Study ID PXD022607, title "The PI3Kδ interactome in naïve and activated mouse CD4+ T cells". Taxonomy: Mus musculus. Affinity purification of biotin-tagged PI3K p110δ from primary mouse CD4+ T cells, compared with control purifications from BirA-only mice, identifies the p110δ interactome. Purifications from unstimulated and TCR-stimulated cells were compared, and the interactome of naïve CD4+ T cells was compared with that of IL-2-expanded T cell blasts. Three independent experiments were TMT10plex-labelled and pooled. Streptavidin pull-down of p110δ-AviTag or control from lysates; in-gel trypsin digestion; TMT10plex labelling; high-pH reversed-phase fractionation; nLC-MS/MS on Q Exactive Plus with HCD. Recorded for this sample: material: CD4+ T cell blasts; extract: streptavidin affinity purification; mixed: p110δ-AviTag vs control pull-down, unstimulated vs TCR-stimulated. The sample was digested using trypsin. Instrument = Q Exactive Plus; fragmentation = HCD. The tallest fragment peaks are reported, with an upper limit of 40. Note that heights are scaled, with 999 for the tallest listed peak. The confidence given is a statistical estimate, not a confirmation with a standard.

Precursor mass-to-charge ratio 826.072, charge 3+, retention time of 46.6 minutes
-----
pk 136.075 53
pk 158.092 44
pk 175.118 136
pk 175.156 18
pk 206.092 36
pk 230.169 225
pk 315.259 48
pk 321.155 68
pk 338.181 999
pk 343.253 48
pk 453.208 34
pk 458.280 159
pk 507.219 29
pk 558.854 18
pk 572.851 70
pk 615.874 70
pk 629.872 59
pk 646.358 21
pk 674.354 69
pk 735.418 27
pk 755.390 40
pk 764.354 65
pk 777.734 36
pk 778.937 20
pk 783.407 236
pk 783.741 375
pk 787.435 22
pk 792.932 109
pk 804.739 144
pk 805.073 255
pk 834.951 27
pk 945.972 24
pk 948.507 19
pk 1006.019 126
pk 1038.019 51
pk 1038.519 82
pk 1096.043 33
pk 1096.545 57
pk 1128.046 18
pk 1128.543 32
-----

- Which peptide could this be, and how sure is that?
  [TMT6plex]-LDSELK[TMT6plex]NM[Oxidation]QDM[Oxidation]VEDYR [0.99]

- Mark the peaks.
  175.118 → y1+
338.181 → y2+
453.208 → y3+
343.253 → b1+
458.280 → b2+
674.354 → b4+
787.435 → b5+
572.851 → b6++
629.872 → b7++
158.092 → y1-NH3+
321.155 → y2-NH3+
764.354 → y6-CH4SO+
315.259 → a1+
646.358 → a4+
804.739 → prec-CH4SO+++
136.075 → immonium Y
230.169 → cleaved tag
805.073 → prec-CH4SO+++ isotope

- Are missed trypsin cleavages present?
  1, on the C-terminal side of K6.

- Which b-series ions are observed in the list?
  b1, b2, b4, b5, b6 and b7.